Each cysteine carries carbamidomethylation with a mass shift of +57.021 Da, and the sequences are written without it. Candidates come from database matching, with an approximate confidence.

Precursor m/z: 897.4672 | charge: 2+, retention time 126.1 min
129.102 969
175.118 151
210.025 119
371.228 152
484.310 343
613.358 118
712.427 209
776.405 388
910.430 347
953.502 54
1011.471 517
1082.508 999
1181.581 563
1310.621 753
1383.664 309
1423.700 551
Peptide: IEKLEVATGESVTFDR
Posterior probability: 99%
Modifications: none | Molecular formula: C78H128N20O28 | Mass error: -0.5 ppm | Share of listed intensity explained: 78% | Bonds covered: 8 of 15 | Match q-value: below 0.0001 | Organism: Pseudomonas putida | Order taken from the database: I1-E2, G9-D15
Identified fragments: 175.118 = y(1) | 371.228 = b(3) | 484.310 = b(4) | 613.358 = b(5) | 712.427 = b(6) | 776.405 = y(14)^2 | 910.430 = y(8) | 1011.471 = y(9) | 1082.508 = y(10) | 1181.581 = y(11) | 1310.621 = y(12) | 1423.700 = y(13)

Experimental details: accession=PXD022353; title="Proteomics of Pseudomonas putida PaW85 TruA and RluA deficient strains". Organism(s): Pseudomonas putida KT2440. Experimental condition: strain: PaW85 (KT2440 isogenic); material: whole cells; genotype: rluA deletion; medium: M9 glucose + casamino acids; time: mid-log phase. The digestion used trypsin. Which instrument? LTQ Orbitrap XL.